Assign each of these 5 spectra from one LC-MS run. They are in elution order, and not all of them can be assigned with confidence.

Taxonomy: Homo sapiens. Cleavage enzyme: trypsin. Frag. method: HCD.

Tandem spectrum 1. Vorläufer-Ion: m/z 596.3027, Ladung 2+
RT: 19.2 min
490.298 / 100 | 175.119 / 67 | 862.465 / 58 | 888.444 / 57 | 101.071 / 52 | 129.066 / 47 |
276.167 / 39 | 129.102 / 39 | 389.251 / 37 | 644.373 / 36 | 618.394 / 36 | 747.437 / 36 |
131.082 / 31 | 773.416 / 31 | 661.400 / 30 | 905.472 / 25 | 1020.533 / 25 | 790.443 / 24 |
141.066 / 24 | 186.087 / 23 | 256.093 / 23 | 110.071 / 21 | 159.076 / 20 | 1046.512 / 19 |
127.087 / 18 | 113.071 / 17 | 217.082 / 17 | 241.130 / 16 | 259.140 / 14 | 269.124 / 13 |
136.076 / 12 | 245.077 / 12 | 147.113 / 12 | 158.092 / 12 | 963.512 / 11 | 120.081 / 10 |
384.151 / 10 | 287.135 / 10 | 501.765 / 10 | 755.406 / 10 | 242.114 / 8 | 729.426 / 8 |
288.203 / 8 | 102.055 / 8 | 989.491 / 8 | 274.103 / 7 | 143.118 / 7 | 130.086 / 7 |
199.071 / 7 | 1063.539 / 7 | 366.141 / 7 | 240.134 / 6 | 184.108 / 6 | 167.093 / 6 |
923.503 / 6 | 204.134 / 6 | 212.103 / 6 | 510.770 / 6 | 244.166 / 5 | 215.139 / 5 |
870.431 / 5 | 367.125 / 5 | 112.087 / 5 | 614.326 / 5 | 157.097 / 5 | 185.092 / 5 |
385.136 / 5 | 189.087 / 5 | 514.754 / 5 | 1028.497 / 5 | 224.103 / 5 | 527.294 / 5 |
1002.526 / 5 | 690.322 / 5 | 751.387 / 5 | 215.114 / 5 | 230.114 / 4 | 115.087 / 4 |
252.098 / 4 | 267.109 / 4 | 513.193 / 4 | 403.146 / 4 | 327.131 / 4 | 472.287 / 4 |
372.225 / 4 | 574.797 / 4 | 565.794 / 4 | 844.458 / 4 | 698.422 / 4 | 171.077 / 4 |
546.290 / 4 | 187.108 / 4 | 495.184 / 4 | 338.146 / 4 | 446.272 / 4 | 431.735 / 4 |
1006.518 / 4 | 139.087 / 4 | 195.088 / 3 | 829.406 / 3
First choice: (carb)-GAGTDEKTLTR [more likely than not, 65%]; else GAGTDEK(carb)TLTR [less likely, 35%]
The fragments leave the site open.
Fragment ions (best match): y4 at 490.30, y1 at 175.12, y7 at 862.47, y2 at 276.17, y3 at 389.25, y5 at 618.39, y6 at 747.44, y9 at 1020.53, int(GTD-H2O) at 256.09, y2-NH3 at 259.14, y1-NH3 at 158.09, y8 at 963.51, y9-H2O++ at 501.77, y6-H2O at 729.43, Imm-E at 102.06, int(GTD) at 274.10, int(AGT-H2O) at 212.10, y9++ at 510.77, Imm-R-NH3 at 112.09, y9-H2O at 1002.53, int(AGT) at 230.11, int(GTDE) at 403.15, y4-H2O at 472.29, y3-NH3 at 372.23, y7-H2O at 844.46, y10++ at 546.29, y7++ at 431.74

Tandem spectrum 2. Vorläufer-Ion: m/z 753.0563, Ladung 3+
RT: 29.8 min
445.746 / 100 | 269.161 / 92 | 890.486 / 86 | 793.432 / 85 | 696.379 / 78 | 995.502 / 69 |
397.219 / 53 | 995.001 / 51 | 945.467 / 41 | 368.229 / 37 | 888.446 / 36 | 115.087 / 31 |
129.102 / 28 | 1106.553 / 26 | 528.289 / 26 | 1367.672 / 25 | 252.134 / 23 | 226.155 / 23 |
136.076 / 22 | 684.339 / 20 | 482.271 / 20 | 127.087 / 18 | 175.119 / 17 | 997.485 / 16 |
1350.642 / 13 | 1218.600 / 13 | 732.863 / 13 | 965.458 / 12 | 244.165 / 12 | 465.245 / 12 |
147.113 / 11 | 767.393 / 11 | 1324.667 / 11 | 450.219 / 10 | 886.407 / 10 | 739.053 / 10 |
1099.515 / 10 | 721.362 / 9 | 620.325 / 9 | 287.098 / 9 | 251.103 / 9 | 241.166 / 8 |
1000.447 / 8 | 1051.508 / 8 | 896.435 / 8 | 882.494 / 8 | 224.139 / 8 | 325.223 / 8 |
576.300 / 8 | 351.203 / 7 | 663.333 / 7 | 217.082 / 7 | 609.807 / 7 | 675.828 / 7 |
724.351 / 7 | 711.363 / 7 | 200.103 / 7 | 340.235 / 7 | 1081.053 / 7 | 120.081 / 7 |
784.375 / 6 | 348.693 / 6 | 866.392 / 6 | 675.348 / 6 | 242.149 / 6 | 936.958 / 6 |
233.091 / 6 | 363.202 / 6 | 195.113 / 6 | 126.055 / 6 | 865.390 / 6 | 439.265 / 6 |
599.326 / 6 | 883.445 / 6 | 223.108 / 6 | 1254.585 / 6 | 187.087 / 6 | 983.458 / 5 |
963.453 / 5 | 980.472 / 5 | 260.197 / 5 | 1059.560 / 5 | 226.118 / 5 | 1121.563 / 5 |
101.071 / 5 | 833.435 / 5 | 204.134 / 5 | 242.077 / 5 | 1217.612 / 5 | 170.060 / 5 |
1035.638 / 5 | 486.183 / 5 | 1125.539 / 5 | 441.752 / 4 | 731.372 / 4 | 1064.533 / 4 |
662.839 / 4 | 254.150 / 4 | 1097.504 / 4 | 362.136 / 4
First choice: (carb)-PKVNPFRPGDSEPPPAPGAQR [almost certain, 99%]
Modifications: carbamylation on the N-terminus | Theoretical neutral mass: 2256.1400 Da | Explained intensity: 67%
Fragment ions: y9++ at 445.75, b2 at 269.16, y9 at 890.49, y8 at 793.43, y7 at 696.38, y19++ isotope at 995.50, y8++ at 397.22, y19++ at 995.00, y18++ at 945.47, b3 at 368.23, y17++ at 888.45, y11 at 1106.55, y5 at 528.29, b12 at 1367.67, b2-NH3 at 252.13, b12++ at 684.34, b4 at 482.27, y1 at 175.12, b12-NH3 at 1350.64, b13++ at 732.86, b4-NH3 at 465.25, a2 at 241.17, b7 at 882.49, b10++ at 576.30, b3-NH3 at 351.20, int(SE) at 217.08, b12-NH3++ at 675.83, b13-NH3++ at 724.35, int(AQ) at 200.10, a3 at 340.24, Imm-F at 120.08, y7++ at 348.69, y18-NH3++ at 936.96, int(PPPA) at 363.20, int(PP) at 195.11, int(KVNP) at 439.27, y6 at 599.33, int(APG) at 226.12, Imm-Q at 101.07, int(PGDSE) at 486.18, b7++ at 441.75

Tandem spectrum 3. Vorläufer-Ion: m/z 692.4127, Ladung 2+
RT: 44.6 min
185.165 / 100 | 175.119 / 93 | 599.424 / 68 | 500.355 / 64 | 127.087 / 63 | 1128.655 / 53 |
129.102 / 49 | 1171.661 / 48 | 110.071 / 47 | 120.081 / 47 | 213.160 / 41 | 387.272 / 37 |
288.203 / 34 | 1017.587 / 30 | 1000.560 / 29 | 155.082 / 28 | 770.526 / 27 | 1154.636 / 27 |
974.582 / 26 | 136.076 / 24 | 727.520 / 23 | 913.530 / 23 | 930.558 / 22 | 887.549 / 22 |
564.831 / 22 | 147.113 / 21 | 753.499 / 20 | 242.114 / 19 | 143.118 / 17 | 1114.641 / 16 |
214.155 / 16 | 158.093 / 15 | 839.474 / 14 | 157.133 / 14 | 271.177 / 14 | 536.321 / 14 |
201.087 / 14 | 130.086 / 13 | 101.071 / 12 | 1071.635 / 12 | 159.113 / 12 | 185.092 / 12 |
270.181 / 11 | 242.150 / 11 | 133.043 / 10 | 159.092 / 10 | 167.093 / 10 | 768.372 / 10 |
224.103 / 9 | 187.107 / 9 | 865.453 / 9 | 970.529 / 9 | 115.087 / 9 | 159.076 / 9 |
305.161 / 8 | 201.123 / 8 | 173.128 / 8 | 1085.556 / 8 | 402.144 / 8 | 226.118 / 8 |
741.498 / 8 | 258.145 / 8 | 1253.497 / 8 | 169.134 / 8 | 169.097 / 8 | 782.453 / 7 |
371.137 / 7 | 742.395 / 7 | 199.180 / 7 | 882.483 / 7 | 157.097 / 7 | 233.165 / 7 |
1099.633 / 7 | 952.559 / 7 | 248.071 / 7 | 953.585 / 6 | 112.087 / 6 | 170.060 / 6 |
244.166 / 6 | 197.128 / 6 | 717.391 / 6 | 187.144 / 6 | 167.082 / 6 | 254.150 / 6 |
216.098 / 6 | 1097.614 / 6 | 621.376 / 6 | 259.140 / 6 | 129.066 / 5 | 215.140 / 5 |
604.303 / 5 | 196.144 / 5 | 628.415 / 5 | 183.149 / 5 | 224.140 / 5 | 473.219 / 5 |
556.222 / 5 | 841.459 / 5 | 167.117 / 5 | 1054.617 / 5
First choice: (carb)-VLGPSC(cam)KVLVLR [highly likely, 95%]; else VLGPSC(cam)K(carb)VLVLR [less likely, 5%]
The fragments leave the site open.
Modifications: carbamylation on the N-terminus and carbamidomethylation on C6 | Theoretical neutral mass: 1382.8068 Da | Explained intensity: 34%
Fragment ions (best match): y1 at 175.12, y5 at 599.42, y4 at 500.36, y10 at 1128.66, y3 at 387.27, y2 at 288.20, y8 at 974.58, y6 at 727.52, y7 at 887.55, y10++ at 564.83, int(GPS) at 242.11, y1-NH3 at 158.09, y2-NH3 at 271.18, y9++ at 536.32, y9 at 1071.64, Imm-C(cam) at 133.04, b7-NH3 at 768.37, int(GPS-H2O) at 224.10, a1 at 115.09, int(GPSC(cam)) at 402.14, Imm-R-NH3 at 112.09, y11++ at 621.38, int(PSC(cam)K) at 473.22, y9-NH3 at 1054.62

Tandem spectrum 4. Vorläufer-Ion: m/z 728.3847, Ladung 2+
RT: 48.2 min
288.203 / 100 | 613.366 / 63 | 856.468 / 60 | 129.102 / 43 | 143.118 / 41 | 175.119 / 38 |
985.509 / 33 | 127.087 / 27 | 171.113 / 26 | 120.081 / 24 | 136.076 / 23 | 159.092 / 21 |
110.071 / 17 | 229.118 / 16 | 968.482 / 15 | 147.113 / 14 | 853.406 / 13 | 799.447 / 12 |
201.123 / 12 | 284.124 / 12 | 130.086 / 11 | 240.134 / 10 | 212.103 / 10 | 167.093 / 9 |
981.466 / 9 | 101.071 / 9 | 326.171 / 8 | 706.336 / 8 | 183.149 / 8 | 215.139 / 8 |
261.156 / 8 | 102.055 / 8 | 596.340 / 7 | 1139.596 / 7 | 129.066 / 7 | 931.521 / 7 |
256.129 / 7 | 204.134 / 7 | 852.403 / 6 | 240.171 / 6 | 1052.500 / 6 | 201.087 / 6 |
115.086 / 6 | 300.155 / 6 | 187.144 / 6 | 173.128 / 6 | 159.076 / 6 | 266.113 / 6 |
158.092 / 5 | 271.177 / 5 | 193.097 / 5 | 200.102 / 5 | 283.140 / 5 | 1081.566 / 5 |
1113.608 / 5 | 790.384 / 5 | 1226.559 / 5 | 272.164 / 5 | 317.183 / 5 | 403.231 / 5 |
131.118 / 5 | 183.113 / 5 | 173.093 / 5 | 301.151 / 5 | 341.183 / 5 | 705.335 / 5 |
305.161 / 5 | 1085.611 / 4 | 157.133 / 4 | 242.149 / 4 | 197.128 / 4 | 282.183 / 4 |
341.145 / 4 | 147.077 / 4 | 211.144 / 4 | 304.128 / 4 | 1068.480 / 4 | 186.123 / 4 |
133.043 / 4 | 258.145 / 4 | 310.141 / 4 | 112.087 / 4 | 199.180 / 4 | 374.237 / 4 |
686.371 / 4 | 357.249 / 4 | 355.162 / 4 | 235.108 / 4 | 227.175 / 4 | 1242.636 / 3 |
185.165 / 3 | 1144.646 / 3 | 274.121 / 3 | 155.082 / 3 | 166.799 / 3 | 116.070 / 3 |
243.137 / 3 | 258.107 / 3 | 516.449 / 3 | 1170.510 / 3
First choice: (carb)-VAEKEGWPLDIR [highly likely, 85%]; else VAEK(carb)EGWPLDIR [less likely, 10%]
The fragments leave the site open.
Modifications: carbamylation on the N-terminus | Theoretical neutral mass: 1454.7518 Da | Explained intensity: 39%
Fragment ions (best match): y2 at 288.20, y5 at 613.37, y7 at 856.47, y1 at 175.12, y8 at 985.51, Imm-W at 159.09, y8-NH3 at 968.48, y6 at 799.45, int(PLD) at 326.17, Imm-E at 102.06, y5-NH3 at 596.34, a1 at 115.09, y1-NH3 at 158.09, y2-NH3 at 271.18, y9 at 1113.61, y3 at 403.23, a2 at 186.12, Imm-R-NH3 at 112.09, y10 at 1242.64

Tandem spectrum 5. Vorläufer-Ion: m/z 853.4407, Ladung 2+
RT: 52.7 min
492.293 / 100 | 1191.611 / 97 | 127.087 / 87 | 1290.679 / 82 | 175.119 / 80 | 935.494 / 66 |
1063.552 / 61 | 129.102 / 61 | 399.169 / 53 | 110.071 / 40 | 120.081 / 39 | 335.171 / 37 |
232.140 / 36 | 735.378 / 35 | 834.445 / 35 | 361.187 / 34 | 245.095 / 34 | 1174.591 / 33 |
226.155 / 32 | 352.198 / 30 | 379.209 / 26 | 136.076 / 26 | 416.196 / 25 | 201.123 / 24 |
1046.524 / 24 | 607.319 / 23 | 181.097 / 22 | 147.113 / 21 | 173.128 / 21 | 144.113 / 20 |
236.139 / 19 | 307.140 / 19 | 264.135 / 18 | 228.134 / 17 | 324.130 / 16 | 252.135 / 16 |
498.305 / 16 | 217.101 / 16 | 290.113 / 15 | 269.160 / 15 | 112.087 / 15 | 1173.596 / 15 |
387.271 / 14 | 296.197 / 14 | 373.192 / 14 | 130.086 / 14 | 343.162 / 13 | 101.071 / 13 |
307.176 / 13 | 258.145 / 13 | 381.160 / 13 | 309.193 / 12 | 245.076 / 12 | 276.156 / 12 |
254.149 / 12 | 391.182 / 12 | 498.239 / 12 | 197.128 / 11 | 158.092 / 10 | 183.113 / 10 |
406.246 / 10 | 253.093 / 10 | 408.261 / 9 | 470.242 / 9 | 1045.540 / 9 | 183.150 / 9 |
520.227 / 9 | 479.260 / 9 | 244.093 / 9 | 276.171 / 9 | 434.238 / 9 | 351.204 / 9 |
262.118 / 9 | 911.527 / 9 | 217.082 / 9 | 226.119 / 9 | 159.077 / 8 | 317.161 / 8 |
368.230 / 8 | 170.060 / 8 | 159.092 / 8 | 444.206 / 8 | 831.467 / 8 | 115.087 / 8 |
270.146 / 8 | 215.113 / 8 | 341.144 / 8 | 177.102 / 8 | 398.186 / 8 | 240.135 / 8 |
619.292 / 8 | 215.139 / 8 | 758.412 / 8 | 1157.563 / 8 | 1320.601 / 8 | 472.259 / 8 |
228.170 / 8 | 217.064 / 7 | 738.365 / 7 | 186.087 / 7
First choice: (carb)-M(ox)PKVQQTVQDLFGR [almost certain, 98%]
Modifications: carbamylation on the N-terminus and oxidation on M1 | Theoretical neutral mass: 1704.8617 Da | Explained intensity: 53%
Fragment ions: y4 at 492.29, y10 at 1191.61, y11 at 1290.68, y1 at 175.12, y8 at 935.49, y9 at 1063.55, b3-NH3 at 399.17, Imm-F at 120.08, y2 at 232.14, y6 at 735.38, y7 at 834.45, y10-NH3 at 1174.59, int(PK) at 226.16, b3-CH4SO at 352.20, y3 at 379.21, b3 at 416.20, int(TV) at 201.12, y9-NH3 at 1046.52, y5 at 607.32, int(TV-CO) at 173.13, int(VQ) at 228.13, Imm-R-NH3 at 112.09, y10-H2O at 1173.60, int(VQD) at 343.16, Imm-Q at 101.07, b4-NH3 at 498.24, y1-NH3 at 158.09, int(TV-H2O) at 183.11, y9-H2O at 1045.54, int(QD) at 244.09, int(TVQD) at 444.21, y2-NH3 at 215.11, b3-H2O at 398.19, y13++ at 758.41, int(KV) at 228.17